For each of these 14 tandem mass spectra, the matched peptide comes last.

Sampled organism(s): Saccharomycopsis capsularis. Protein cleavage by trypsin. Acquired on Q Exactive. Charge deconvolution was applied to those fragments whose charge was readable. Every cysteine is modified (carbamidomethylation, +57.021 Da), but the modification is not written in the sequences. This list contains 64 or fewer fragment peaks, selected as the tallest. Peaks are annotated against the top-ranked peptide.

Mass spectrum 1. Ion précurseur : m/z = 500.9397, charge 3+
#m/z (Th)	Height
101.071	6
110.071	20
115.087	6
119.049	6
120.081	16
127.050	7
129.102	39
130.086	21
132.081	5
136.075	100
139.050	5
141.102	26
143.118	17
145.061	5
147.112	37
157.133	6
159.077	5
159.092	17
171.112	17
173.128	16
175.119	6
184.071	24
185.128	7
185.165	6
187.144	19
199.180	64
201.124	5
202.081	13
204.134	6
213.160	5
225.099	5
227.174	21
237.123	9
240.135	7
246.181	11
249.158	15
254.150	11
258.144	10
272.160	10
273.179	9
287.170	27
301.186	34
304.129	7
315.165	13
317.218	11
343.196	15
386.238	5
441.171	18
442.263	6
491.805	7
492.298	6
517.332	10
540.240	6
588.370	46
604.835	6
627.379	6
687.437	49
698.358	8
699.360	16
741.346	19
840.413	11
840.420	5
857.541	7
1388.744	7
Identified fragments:
y1	147.112
y2	204.134
y3	301.186
y7	741.346
y8	840.420
b2	227.174
y1-H2O	129.102
y1-NH3	130.086
a2	199.180
int(LGT-H2O)	254.150
int(LGT)	272.160
int(SSHE)	441.171
Imm-H	110.071
Imm-Y	136.075
Peptide call: LLLGTYVSSHEPGK
Est. probability: 0.90
Lower-ranked matches: none
Modified residues: none | Calculated mass: 1499.7984 Da | Mass error: -0.7 ppm | Bonds covered: 6 of 13 | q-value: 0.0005 | Order taken from the database: L3-Y6, S8-E11

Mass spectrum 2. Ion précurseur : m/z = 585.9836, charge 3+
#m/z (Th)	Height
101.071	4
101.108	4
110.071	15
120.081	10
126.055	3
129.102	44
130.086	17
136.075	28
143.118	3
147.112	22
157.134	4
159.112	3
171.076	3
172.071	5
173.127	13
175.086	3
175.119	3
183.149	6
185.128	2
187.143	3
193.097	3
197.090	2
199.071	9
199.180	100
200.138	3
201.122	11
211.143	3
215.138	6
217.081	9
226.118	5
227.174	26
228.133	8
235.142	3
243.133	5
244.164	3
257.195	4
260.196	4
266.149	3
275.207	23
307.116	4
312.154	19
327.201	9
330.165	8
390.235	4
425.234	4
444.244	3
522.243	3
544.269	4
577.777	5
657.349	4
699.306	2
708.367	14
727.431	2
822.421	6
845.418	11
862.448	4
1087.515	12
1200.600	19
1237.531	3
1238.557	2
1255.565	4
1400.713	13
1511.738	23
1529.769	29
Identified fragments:
y1	147.112
y2	275.207
y3	390.235
y6	708.367
y7	845.418
y9	1087.515
y9 2+	544.269
y10	1200.600
y11 2+	657.349
y12	1400.713
y13	1529.769
b2	227.174
y1-H2O	129.102
y1-NH3	130.086
y2-H2O	257.195
y13-H2O	1511.738
b4-H2O	425.234
a2	199.180
int(GN)	172.071
int(SI-CO)	173.127
int(ES-H2O)	199.071
int(IN-CO)	200.138
int(SI)	201.122
int(IE-CO)	215.138
int(ES)	217.081
int(IN)	228.133
int(IE)	243.133
int(IES-H2O)	312.154
int(IES)	330.165
Imm-Q	101.071
Imm-K	101.108
Imm-H	110.071
Imm-F	120.081
Peptide call: IIESIINQHGNFDKK
Est. probability: 0.99
Lower-ranked matches: none
Modified residues: none | Calculated mass: 1754.9315 Da | Mass error: -1.5 ppm | Bonds covered: 10 of 14 | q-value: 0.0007 | Order taken from the database: N7-Q8, G10-F12

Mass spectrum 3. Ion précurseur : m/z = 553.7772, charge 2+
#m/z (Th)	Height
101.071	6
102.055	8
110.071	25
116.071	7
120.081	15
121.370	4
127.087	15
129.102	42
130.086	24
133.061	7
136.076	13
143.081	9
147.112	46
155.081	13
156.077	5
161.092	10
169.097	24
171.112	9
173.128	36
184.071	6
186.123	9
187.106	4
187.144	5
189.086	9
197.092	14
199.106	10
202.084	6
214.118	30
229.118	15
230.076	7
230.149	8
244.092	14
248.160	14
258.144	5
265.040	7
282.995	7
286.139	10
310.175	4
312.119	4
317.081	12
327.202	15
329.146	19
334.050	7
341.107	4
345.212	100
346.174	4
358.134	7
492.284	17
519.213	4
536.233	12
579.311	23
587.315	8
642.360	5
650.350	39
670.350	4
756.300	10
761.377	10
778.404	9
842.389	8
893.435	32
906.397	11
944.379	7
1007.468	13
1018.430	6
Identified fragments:
y1	147.112
y2	248.160
y3	345.212
y4	492.284
y5	579.311
y6	650.350
y7	778.404
y8	893.435
y9	1007.468
b2	214.118
b3	329.146
y1-H2O	129.102
y1-NH3	130.086
y2-H2O	230.149
y3-H2O	327.202
y7-NH3	761.377
b2-NH3	197.092
b3-NH3	312.119
a2	186.123
int(PT-CO)	171.112
int(PT)	199.106
int(ND-CO)	202.084
int(ND)	230.076
int(DQ)	244.092
int(FPT)	346.174
int(NDQ)	358.134
Imm-Q	101.071
Imm-F	120.081
Peptide call: VNDQASFPTK
Est. probability: 0.99
Lower-ranked matches: none
Modified residues: none | Calculated mass: 1105.5404 Da | Mass error: -0.5 ppm | Bonds covered: 9 of 9 | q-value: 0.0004 | Order taken from the database: none

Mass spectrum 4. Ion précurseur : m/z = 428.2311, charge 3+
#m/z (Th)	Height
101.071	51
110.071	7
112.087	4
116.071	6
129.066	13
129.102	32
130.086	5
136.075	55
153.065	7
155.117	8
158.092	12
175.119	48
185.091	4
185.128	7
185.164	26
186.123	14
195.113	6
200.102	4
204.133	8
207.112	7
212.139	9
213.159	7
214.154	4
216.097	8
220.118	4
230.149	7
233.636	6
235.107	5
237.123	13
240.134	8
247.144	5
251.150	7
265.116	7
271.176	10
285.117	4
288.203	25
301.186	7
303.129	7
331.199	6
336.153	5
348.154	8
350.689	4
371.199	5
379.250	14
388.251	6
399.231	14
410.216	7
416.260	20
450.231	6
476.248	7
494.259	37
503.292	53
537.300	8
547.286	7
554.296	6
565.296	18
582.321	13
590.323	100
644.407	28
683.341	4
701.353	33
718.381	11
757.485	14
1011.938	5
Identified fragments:
y1	175.119
y2	288.203
y3	416.260
y4	503.292
y5	590.323
y6	718.381
b2	230.149
b3	331.199
b4	494.259
b5	565.296
y1-NH3	158.092
y2-NH3	271.176
y3-NH3	399.231
y6-NH3	701.353
y6-H2O 2+	350.689
b2-H2O	212.139
b4-H2O	476.248
b5-H2O	547.286
a5	537.300
int(AQ)	200.102
int(YA-CO)	207.112
int(QS)	216.097
int(YA)	235.107
int(TY-CO)	237.123
int(TY)	265.116
int(QSS-H2O)	285.117
int(QSS)	303.129
int(TYA)	336.153
Imm-Q	101.071
Imm-R-NH3	112.087
Imm-Y	136.075
Peptide call: KTTYAQSSQIR
Est. probability: 0.99
Lower-ranked matches: none
Modified residues: none | Calculated mass: 1281.6677 Da | Mass error: +2.9 ppm | Bonds covered: 9 of 10 | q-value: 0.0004 | Order taken from the database: K1-T2

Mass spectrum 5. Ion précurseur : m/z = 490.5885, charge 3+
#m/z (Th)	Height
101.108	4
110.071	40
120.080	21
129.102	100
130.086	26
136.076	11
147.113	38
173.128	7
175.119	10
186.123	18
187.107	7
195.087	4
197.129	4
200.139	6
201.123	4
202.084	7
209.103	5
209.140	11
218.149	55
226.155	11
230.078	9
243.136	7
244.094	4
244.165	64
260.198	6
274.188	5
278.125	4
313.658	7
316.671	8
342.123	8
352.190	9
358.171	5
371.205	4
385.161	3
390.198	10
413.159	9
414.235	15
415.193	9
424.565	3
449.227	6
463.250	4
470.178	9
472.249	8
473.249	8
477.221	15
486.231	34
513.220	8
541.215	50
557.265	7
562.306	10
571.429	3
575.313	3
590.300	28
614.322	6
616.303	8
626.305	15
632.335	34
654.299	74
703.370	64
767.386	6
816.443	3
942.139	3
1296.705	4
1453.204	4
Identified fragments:
y1	147.113
y2	218.149
y4	390.198
y6	575.313
y7	632.335
y7 2+	316.671
y8	703.370
y8 2+	352.190
b3	342.123
b4	413.159
b5	470.178
b6	541.215
b7	654.299
b8	767.386
y1-H2O	129.102
y1-NH3	130.086
y2-H2O	200.139
y2-NH3	201.123
y7-H2O	614.322
b3-CH4SO	278.125
b6-CH4SO	477.221
b7-CH4SO	590.300
a4	385.161
a6	513.220
a7	626.305
int(GK)	186.123
int(GH)	195.087
int(HA)	209.103
int(GDA)	244.094
int(GKGD)	358.171
Imm-K	101.108
Imm-H	110.071
Peptide call: M(+15.99)GHAGAIIAGGKGDAK
Est. probability: 0.98
Lower-ranked matches: none
Modified residues: oxidation on M1 | Calculated mass: 1468.7456 Da | Mass error: -1.3 ppm | Bonds covered: 11 of 15 | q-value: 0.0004 | Order taken from the database: M1-H3, G11-K12, G13-D14

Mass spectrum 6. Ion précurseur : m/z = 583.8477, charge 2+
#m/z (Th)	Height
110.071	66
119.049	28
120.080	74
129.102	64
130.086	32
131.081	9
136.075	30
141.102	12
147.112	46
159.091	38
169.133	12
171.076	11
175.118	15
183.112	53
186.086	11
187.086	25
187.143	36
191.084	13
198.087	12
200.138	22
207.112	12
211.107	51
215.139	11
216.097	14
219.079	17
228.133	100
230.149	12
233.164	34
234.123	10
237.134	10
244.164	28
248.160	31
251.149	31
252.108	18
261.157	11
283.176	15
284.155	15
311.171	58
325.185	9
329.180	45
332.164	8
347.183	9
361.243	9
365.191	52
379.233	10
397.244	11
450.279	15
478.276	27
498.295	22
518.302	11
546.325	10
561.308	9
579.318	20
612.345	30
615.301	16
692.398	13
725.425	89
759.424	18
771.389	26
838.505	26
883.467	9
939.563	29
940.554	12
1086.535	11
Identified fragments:
y1	147.112
y2	248.160
y3	361.243
y5	612.345
y6	725.425
y7	838.505
y8	939.563
b2	228.133
b3	329.180
y1-H2O	129.102
y1-NH3	130.086
y2-H2O	230.149
y9-H2O 2+	518.302
b2-NH3	211.107
b3-H2O	311.171
a2	200.138
int(TI-CO)	187.143
int(NT-H2O)	198.087
int(TI)	215.139
int(NT)	216.097
int(HI)	251.149
int(NH)	252.108
int(LNH)	365.191
int(ILNH)	478.276
Imm-H	110.071
Peptide call: LNTILNHITK
Est. probability: 0.99
Lower-ranked matches: none
Modified residues: none | Calculated mass: 1165.6819 Da | Mass error: -0.9 ppm | Bonds covered: 7 of 9 | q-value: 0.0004 | Order taken from the database: L1-N2, N6-H7

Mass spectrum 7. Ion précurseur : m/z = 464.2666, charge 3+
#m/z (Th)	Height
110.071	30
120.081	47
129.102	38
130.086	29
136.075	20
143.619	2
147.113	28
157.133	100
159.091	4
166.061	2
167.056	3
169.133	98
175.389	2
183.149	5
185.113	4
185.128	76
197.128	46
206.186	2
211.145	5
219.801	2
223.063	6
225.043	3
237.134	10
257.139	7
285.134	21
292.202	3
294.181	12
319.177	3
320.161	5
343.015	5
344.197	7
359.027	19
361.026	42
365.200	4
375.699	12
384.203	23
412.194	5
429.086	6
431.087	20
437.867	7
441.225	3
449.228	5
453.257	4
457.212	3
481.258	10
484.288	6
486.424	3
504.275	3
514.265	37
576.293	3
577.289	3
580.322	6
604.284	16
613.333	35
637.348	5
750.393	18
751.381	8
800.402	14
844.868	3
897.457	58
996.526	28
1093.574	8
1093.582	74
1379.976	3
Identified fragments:
y1	147.113
y2	294.181
y4	514.265
y5	613.333
y6	750.393
y6 2+	375.699
y7	897.457
y8	996.526
y9	1093.582
y9 3+	365.200
b2	185.128
y1-H2O	129.102
y1-NH3	130.086
a2	157.133
int(PV-CO)	169.133
int(LP-CO)	183.149
int(PV)	197.128
int(LP)	211.145
int(HV)	237.134
int(FH-CO)	257.139
int(FH)	285.134
int(VGY)	320.161
int(PVF)	344.197
int(VFH)	384.203
int(FHVG)	441.225
int(PVFH)	481.258
int(PVFHV)	580.322
int(PVFHVG)	637.348
Imm-H	110.071
Imm-F	120.081
Imm-Y	136.075
Peptide call: LALPVFHVGYFK
Est. probability: 0.99
Lower-ranked matches: none
Modified residues: none | Calculated mass: 1389.7809 Da | Mass error: -2.1 ppm | Bonds covered: 9 of 11 | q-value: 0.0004 | Order taken from the database: L1-A2, G9-Y10

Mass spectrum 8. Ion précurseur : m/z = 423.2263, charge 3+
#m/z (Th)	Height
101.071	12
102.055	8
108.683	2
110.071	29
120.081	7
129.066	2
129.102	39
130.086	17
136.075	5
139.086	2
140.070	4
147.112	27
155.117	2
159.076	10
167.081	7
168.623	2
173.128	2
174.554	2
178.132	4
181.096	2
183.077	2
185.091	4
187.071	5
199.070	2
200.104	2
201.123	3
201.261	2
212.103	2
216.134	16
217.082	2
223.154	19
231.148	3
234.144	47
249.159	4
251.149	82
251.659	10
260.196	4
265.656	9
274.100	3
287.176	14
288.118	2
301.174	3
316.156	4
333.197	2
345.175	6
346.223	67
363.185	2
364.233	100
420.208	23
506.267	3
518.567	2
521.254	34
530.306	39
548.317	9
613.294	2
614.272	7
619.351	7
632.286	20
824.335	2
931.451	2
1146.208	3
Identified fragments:
y1	147.112
y2	234.144
y3	363.185
y4	420.208
y5	521.254
b2	251.149
b3	364.233
b4 2+	231.148
b5	548.317
b6	619.351
y1-H2O	129.102
y1-NH3	130.086
y2-H2O	216.134
y3-H2O	345.175
y6-NH3	632.286
y6-H2O 2+	316.156
b3-H2O	346.223
b5-H2O	530.306
b5-H2O 2+	265.656
b6-H2O 2+	301.174
a2	223.154
int(SA)	159.076
int(PS-H2O)	167.081
int(PS)	185.091
int(GE)	187.071
int(ES-H2O)	199.070
int(AQ)	200.104
int(ES)	217.082
int(GES)	274.100
int(TGE)	288.118
Imm-Q	101.071
Imm-E	102.055
Imm-H	110.071
Peptide call: HLIPSAQTGESK
Est. probability: 0.99
Lower-ranked matches: none
Modified residues: none | Calculated mass: 1266.6568 Da | Mass error: +0.2 ppm | Bonds covered: 10 of 11 | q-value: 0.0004 | Order taken from the database: H1-L2

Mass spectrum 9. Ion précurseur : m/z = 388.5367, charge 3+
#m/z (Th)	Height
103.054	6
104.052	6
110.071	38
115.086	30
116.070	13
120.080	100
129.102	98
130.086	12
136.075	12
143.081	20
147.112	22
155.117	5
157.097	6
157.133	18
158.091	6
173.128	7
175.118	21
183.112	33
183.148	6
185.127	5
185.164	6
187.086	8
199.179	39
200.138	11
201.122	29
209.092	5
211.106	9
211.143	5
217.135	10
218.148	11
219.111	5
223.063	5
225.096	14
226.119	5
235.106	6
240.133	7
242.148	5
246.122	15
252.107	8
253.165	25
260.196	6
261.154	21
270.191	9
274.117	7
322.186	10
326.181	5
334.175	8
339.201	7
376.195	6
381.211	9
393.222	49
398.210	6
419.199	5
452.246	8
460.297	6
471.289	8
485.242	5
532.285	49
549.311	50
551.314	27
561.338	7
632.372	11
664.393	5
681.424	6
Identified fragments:
y1	147.112
y2	261.154
y3	398.210
y4	485.242
b2	270.191
b4	532.285
y1-H2O	129.102
y1-NH3	130.086
b2-NH3	253.165
int(RFD)	419.199
Imm-H	110.071
Imm-F	120.080
Peptide call: LRFDFSHNK
Est. probability: 0.99
Lower-ranked matches: none
Modified residues: none | Calculated mass: 1162.5883 Da | Mass error: -0.1 ppm | Bonds covered: 6 of 8 | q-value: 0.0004 | Order taken from the database: L1-R2, F3-D4

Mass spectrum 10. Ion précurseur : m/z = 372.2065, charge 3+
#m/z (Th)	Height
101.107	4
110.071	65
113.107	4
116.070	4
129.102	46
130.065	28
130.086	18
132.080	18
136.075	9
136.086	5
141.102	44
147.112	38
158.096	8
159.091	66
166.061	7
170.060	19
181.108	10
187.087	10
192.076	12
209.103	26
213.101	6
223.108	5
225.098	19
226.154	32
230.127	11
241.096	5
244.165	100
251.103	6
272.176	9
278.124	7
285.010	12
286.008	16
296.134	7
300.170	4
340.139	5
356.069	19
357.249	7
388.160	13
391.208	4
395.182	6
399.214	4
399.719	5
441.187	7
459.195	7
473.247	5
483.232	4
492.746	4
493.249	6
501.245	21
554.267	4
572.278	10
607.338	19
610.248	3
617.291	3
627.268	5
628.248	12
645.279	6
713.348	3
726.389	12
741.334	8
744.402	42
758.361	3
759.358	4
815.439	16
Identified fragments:
y1	147.112
y2	244.165
y3	357.249
y5	607.338
y6	744.402
y7	815.439
b2	300.170
b6	758.361
y1-H2O	129.102
y1-NH3	130.086
y2-H2O	226.154
y6-H2O	726.389
y7-H2O 2+	399.214
y8-NH3 2+	492.746
a2	272.176
int(AH-CO)	181.108
int(AH)	209.103
int(SY-CO)	223.108
int(HS)	225.098
int(SY)	251.103
int(AHS-H2O)	278.124
int(AHS)	296.134
int(HSY)	388.160
int(WAH)	395.182
int(AHSY)	459.195
int(HSYL)	501.245
Imm-K	101.107
Imm-H	110.071
Imm-Y	136.075
Imm-W	159.091
Peptide call: LWAHSYLPK
Est. probability: 0.98
Lower-ranked matches: none
Modified residues: none | Calculated mass: 1113.5971 Da | Mass error: +0.5 ppm | Bonds covered: 6 of 8 | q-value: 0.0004 | Order taken from the database: L1-W2, S5-Y6

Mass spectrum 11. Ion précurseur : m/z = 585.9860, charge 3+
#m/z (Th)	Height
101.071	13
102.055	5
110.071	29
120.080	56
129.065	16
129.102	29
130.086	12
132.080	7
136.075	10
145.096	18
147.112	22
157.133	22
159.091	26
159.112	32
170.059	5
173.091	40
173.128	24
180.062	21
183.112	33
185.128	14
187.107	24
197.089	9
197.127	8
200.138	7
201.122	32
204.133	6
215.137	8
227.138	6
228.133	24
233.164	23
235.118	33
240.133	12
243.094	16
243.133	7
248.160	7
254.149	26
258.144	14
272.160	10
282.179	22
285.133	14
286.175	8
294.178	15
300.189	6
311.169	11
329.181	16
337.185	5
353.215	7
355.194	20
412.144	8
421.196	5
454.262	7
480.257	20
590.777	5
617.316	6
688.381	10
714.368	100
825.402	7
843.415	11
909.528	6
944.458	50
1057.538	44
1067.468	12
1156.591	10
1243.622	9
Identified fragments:
y1	147.112
y2	294.178
y3	480.257
y4	617.316
y5	714.368
y6	843.415
y7	944.458
y8	1057.538
b2	129.065
b3	228.133
b4	329.181
y1-H2O	129.102
y1-NH3	130.086
y6-H2O	825.402
b4-H2O	311.169
a2	101.071
a3	200.138
int(TA-CO)	145.096
int(AI-CO)	157.133
int(SV-CO)	159.112
int(TA)	173.091
int(VT-CO)	173.128
int(VT-H2O)	183.112
int(AI)	185.128
int(SV)	187.107
int(LT-H2O)	197.127
int(VT)	201.122
int(LT)	215.137
int(PH)	235.118
int(GVT-H2O)	240.133
int(VTA-H2O)	254.149
int(GVT)	258.144
int(VTA)	272.160
int(ISV-H2O)	282.179
int(TAI)	286.175
int(ISV)	300.189
int(PHW)	421.196
Imm-E	102.055
Imm-H	110.071
Imm-F	120.080
Imm-W	159.091
Peptide call: AGVTAISVLTEPHWFK
Est. probability: 0.99
Lower-ranked matches: none
Modified residues: none | Calculated mass: 1754.9356 Da | Mass error: +0.3 ppm | Bonds covered: 11 of 15 | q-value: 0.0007 | Order taken from the database: A1-G2, A5-V8

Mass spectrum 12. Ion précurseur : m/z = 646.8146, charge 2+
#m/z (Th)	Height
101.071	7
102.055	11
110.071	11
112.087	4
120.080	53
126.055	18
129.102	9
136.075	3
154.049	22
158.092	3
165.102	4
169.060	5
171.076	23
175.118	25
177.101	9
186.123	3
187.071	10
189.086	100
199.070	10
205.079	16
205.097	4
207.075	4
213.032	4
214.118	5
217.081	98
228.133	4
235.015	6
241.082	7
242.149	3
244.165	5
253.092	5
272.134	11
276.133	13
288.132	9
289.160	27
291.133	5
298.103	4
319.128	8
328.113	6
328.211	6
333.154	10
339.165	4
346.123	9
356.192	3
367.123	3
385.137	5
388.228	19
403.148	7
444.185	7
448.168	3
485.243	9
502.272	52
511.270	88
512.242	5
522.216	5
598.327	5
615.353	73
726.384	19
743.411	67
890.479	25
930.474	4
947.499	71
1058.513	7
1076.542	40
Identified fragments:
y1	175.118
y2	289.160
y3	388.228
y4	502.272
y5	615.353
y6	743.411
y7	890.479
y8	947.499
y9	1076.542
b2	217.081
b3	346.123
b4	403.148
y1-NH3	158.092
y2-NH3	272.134
y4-NH3	485.243
y5-NH3	598.327
y6-NH3	726.384
y8-NH3	930.474
b2-H2O	199.070
b3-H2O	328.113
b4-H2O	385.137
a2	189.086
int(EG-H2O)	169.060
int(GF-CO)	177.101
int(NV-CO)	186.123
int(EG)	187.071
int(GF)	205.097
int(NV)	214.118
int(LN)	228.133
int(QL)	242.149
int(FQ)	276.133
int(GFQ)	333.154
int(QLN)	356.192
Imm-Q	101.071
Imm-E	102.055
Imm-R-NH3	112.087
Imm-F	120.080
Peptide call: SEEGFQLNVNR
Est. probability: 0.99
Lower-ranked matches: none
Modified residues: none | Calculated mass: 1291.6157 Da | Mass error: -0.8 ppm | Bonds covered: 9 of 10 | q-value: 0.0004 | Order taken from the database: S1-E2

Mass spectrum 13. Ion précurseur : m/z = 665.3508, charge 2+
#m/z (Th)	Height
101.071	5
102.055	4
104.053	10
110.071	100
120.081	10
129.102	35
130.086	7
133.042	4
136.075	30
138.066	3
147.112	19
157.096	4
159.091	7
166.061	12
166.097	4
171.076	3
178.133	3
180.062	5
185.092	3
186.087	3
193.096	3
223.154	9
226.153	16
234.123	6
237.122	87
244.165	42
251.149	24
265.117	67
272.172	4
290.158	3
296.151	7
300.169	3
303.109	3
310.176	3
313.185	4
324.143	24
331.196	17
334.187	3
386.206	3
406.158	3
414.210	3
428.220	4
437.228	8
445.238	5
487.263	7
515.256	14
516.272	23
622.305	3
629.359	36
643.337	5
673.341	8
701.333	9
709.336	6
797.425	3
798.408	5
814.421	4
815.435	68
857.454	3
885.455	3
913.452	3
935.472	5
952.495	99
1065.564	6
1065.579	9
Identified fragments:
y1	147.112
y2	244.165
y3	331.196
y4	445.238
y5	516.272
y6	629.359
y7	815.435
y8	952.495
y9	1065.579
b2	265.117
b4	515.256
b5	701.333
b6	814.421
b7	885.455
y1-H2O	129.102
y1-NH3	130.086
y2-H2O	226.153
y3-H2O	313.185
y7-H2O	797.425
y7-NH3	798.408
y8-NH3	935.472
a2	237.122
a4	487.263
a5	673.341
int(SP-CO)	157.096
int(SP)	185.092
int(AN)	186.087
int(IH-CO)	223.154
int(IH)	251.149
int(WL-CO)	272.172
int(HW-CO)	296.151
int(WL)	300.169
int(HW)	324.143
int(YIH)	414.210
int(IHW)	437.228
Imm-H	110.071
Imm-Y	136.075
Imm-W	159.091
Peptide call: TYIHWLANSPK
Est. probability: 0.99
Lower-ranked matches: none
Modified residues: none | Calculated mass: 1328.6877 Da | Mass error: -0.5 ppm | Bonds covered: 9 of 10 | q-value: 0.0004 | Order taken from the database: T1-Y2

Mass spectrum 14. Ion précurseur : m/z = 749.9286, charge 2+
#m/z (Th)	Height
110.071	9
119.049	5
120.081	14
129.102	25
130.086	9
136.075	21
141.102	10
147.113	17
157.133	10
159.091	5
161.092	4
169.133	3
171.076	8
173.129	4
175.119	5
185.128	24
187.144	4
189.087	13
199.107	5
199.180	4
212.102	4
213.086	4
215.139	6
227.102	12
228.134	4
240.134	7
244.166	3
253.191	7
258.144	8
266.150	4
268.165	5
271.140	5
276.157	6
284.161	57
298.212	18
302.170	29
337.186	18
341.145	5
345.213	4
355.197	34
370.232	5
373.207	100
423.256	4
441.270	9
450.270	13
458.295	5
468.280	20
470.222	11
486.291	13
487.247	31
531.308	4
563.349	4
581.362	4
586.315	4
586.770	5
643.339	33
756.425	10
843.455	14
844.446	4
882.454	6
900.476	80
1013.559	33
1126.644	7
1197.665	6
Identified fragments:
y1	147.113
y8	900.476
y9	1013.559
y10	1126.644
b4	373.207
b5	486.291
y1-H2O	129.102
y1-NH3	130.086
y3-NH3	302.170
b4-H2O	355.197
b5-H2O	468.280
b6-H2O	581.362
a4	345.213
a5	458.295
int(ST-CO)	161.092
int(ST-H2O)	171.076
int(TL-CO)	187.144
int(ST)	189.087
int(TL)	215.139
Imm-F	120.081
Peptide call: SATLLISFLFSTAK
Est. probability: 0.85
Lower-ranked matches: none
Modified residues: none | Calculated mass: 1497.8443 Da | Mass error: -1.1 ppm | Bonds covered: 4 of 13 | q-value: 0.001 | Order taken from the database: S1-L4, S7-A13